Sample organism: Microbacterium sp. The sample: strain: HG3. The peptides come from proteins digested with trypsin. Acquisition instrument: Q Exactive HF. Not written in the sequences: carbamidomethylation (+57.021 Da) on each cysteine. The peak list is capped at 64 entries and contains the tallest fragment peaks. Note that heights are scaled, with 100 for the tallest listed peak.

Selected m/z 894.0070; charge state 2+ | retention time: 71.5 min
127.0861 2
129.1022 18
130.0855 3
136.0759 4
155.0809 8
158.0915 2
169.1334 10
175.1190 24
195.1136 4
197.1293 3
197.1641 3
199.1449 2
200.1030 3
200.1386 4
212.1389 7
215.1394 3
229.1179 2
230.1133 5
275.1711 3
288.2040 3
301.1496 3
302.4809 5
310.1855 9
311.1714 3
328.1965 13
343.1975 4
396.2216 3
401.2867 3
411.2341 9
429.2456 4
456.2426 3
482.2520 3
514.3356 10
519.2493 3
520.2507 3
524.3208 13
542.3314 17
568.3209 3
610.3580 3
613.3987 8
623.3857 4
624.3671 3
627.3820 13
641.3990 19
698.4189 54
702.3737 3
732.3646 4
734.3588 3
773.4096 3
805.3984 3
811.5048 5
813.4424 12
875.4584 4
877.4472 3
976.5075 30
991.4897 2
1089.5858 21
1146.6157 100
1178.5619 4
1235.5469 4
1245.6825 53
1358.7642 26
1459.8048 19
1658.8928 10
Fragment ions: 627.3820 y_5 | 698.4189 y_6 | 811.5048 y_7 | 976.5075 b_8 | 1089.5858 b_9
Top candidate: APM[Oxidation]AFWKKIAWPVLI 0.40; or PHAAGGVAPVARVSASALR 0.10; or other 0.50